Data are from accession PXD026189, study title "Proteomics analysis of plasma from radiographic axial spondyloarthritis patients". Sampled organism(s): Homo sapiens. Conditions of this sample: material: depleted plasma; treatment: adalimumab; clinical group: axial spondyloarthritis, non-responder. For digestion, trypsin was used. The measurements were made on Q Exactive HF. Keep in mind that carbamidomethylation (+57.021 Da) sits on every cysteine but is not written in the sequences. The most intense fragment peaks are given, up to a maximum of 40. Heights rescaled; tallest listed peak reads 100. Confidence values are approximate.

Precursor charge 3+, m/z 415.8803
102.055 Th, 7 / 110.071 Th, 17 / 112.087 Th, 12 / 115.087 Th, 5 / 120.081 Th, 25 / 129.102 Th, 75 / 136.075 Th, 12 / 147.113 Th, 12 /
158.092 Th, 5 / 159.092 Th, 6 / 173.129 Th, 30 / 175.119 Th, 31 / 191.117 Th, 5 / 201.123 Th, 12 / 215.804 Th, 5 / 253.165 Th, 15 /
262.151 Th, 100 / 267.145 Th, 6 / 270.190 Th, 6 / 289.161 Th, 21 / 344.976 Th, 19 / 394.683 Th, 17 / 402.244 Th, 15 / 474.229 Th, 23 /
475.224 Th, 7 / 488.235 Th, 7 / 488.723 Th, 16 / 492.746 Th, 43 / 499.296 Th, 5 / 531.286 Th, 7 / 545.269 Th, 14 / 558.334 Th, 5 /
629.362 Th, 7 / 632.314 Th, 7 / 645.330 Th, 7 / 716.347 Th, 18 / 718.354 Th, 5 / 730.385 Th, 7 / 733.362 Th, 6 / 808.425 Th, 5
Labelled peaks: y1 +R (175.119) | y2 +S (262.151) | y4 +PD (474.229) | y7(2+) +WCR (488.723) | b2 +IR (270.190) | b7(2+) (492.746) | y1-NH3 (158.092) | b2-NH3 (253.165) | imm R-NH3 (112.087) | imm W (159.092)
Candidate peptides:
1) IRWCRPDSR - secure
Precursor error: -0.5 ppm
Cleavages seen: 4 of 8
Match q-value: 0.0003
Protein match: Keratin-associated protein 1-5 (KRTAP1-5, Q9BYS1)
Taxon: Homo sapiens
Observed mass: 1244.619 Da
Stretches of unproven order: I1-R2, W3-R5, P6-D7